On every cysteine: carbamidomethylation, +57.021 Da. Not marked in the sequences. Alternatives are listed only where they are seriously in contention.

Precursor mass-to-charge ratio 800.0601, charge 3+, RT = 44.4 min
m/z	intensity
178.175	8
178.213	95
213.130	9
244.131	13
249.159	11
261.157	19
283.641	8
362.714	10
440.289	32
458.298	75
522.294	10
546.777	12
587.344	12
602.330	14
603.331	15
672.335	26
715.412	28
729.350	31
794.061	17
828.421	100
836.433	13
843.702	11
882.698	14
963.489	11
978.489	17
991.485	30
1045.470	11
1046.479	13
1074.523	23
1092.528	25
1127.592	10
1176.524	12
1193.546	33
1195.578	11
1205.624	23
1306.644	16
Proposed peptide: LRTEGDGVYTLNNEKQW(+31.99)TNK (prob. 0.30) or none of these (prob. 0.70)
Explained peaks: 261.16: y(2); 836.43: y(6); 1193.55: y(9); 1306.64: y(10); 672.34: b(6); 729.35: b(7); 828.42: b(8); 991.49: b(9); 1092.53: b(10); 546.78: b(10)^2; 1205.62: b(11); 244.13: y(2)-NH3; 1176.52: y(9)-NH3; 1074.52: b(10)-H2O; 963.49: a(9); 794.06: precursor-H2O^3

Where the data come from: Species of origin: Macaca mulatta. The sample: material: depleted plasma; health: cortical injury of primary motor cortex; time: 14 days after injury (before second infusion). Cleaved with trypsin. Acquisition details: instrument Orbitrap Fusion Lumos, fragmentation HCD.